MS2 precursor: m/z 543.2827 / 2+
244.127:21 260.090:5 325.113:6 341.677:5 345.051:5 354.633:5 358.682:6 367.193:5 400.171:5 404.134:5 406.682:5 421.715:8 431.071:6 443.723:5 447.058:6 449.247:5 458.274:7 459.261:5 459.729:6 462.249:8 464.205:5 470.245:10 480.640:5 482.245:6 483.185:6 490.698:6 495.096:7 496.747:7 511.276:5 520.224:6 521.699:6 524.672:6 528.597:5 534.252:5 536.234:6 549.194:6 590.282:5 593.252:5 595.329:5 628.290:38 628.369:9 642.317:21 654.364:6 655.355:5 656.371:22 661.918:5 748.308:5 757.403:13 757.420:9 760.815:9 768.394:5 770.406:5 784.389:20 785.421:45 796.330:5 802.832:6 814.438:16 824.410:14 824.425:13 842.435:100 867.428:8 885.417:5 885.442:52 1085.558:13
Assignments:
* 244.127 = y(2)
* 421.715 = b(8)^2
* 458.274 = b(4)
* 470.245 = b(9)^2
* 628.290 = y(6)
* 656.371 = b(6)
* 757.420 = a(7)
* 768.394 = b(7)-NH3
* 784.389 = y(7)
* 785.421 = b(7)
* 814.438 = a(8)
* 824.425 = b(8)-H2O
* 842.435 = b(8)
* 867.428 = y(8)-H2O
* 885.442 = y(8)
* 1085.558 = precursor
Ranked matches: {"SLTRPTEGPQ": "secure"}
Error: -0.4 ppm; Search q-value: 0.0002; Source protein: Methyltransferase (CCNA_01388, A0A0H3C786); Species: Caulobacter vibrioides; Neutral mass: 1084.551 Da; Cleavage: one end was not made by the enzyme

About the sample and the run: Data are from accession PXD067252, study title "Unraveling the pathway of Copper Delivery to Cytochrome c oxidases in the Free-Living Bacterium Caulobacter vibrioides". Origin (species): Caulobacter vibrioides NA1000. Sample details: strain: NA1000; material: whole cells. Proteolysis was carried out with trypsin. Analysis was carried out on timsTOF Pro.